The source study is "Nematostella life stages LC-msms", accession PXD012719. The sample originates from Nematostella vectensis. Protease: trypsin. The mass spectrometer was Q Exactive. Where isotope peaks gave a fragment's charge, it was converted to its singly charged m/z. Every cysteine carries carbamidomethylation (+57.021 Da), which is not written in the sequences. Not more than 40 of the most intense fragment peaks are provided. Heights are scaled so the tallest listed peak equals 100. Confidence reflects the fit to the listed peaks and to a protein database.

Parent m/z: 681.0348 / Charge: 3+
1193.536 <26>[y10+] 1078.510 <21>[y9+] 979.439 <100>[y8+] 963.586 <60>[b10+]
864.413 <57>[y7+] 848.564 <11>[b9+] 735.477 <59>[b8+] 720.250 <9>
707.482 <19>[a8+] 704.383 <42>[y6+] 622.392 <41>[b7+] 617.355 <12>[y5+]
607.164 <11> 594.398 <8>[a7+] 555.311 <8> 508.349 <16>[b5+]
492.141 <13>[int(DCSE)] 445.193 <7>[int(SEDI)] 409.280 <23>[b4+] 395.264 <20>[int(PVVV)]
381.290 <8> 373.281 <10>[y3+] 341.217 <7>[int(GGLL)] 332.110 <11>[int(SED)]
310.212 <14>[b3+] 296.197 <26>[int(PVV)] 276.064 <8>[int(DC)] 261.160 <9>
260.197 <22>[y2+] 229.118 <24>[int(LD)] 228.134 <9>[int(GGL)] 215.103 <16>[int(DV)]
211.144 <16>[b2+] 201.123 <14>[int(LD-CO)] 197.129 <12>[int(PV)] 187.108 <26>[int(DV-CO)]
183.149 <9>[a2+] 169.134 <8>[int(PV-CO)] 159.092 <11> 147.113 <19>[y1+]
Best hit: LPVVVGGLLDVDCSEDIIK (confidence 99%)
Mods: only the fixed ones
Elemental formula: C90H153N21O30S
Calculated mass: 2040.0813 Da
Intensity explained: 93%
Source protein: Clathrin heavy chain (NEMVEDRAFT_v1g163153, A7RVC0)
Organism: Nematostella vectensis
Precursor neutral mass: 2040.083 Da
Stretches of unproven order: L1-P2, E15-D16